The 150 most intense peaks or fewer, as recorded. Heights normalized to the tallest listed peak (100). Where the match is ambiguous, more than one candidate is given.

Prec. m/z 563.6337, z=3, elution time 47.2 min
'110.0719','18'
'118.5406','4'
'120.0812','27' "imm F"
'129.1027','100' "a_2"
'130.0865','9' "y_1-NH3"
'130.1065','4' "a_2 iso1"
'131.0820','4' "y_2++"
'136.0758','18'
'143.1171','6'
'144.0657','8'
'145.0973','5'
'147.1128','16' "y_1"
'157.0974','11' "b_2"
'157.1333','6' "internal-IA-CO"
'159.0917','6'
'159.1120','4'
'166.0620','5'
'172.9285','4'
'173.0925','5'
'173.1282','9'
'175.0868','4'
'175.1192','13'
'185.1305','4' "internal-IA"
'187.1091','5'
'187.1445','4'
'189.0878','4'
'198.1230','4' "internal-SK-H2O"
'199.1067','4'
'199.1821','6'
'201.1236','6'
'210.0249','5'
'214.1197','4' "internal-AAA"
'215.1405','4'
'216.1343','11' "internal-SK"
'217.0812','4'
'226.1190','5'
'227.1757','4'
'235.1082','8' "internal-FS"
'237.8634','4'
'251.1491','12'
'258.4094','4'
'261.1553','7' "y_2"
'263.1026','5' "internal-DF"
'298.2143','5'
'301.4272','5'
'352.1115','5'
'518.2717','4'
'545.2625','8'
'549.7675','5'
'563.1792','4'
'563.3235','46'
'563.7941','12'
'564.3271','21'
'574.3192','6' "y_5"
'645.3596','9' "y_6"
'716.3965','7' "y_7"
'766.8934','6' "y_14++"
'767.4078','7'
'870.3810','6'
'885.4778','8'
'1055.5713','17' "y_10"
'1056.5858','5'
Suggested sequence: GVDFSKPEIAAAEINK
ID confidence: 90%
Next best: n/a
Modified residues: none
Formula: C75H121N19O25
Calculated mass: 1687.8781 Da
Precursor mass error: +0.7 ppm
Share of listed intensity explained: 45%
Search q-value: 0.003
Neutral mass: 1687.879 Da
Termini: one end was not made by the enzyme
Order taken from the database: G1-V2, D3-K6, P7-I9, A12-I14

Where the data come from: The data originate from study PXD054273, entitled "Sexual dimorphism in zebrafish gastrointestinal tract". Sampled organism(s): Danio rerio. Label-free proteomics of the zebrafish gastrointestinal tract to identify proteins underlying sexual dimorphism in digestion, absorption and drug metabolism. The sample: material: gastrointestinal tract. Enzymatic digestion was performed using trypsin. Run on Q Exactive HF, fragmented with HCD.